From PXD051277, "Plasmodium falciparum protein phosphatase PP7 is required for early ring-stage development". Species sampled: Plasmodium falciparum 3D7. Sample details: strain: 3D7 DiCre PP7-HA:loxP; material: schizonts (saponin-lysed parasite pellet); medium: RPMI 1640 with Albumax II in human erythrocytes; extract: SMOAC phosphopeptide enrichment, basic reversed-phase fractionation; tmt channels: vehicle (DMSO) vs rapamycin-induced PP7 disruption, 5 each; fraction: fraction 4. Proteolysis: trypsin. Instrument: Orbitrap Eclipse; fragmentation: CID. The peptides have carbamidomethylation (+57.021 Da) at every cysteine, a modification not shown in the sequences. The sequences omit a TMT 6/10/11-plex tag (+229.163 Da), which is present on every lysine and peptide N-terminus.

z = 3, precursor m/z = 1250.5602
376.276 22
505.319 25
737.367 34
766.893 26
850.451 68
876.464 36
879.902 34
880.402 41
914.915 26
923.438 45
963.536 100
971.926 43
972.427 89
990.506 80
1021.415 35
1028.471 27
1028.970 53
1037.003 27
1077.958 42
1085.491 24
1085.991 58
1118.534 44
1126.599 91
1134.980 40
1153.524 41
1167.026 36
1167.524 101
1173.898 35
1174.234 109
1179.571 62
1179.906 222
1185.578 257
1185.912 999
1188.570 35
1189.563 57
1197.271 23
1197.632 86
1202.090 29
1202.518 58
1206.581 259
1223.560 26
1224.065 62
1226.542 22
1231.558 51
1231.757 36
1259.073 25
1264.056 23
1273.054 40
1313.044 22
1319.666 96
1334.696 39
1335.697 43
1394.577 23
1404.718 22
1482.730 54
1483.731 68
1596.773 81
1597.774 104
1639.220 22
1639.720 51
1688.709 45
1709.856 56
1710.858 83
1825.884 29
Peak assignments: {"y(1)": 376.276, "y(2)": 505.319, "y(5)": 876.464, "y(6)": 990.506, "y(8)": 1206.581, "y(9)": 1319.666, "y(10)": 1482.730, "y(11)": 1596.773, "y(12)": 1709.856, "b(4)": 737.367, "b(5)": 850.451, "b(6)": 963.536, "b(7)": 1126.599, "b(8)": 1197.632, "b(9)": 1334.696, "b(12)++": 879.902, "y(8)-H2O": 1188.570, "y(8)-NH3": 1189.563, "b(14)-H3PO4++": 971.926, "b(15)-H3PO4++": 1028.471, "b(16)-H3PO4++": 1085.491, "b(17)-H3PO4++": 1167.026, "b(18)-H3PO4++": 1223.560, "b(12)++ 13C": 880.402, "b(14)-H3PO4++ 13C": 972.427, "b(15)-H3PO4++ 13C": 1028.970, "b(16)-H3PO4++ 13C": 1085.991, "b(18)-H3PO4++ 13C": 1224.065, "b(9) 13C": 1335.697, "y(10) 13C": 1483.731, "y(11) 13C": 1597.774, "y(12) 13C": 1710.858}
Hits: {"EYSQILYAHS(ph)QES(ph)DINYISENNQEEK": "99%"}
Modified residues: phosphorylation on S10 and phosphorylation on S13
Molecular formula: C150[13C]8H241N37[15N]2O62P2
Calculated monoisotopic mass: 3748.6589 Da
Error: -0.0 ppm
Share of listed intensity explained: 43%
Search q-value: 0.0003
Species: Plasmodium falciparum
Order not shown by the fragments: E1-Q4, S10-E12, S13-D14, S19-E20, N22-E24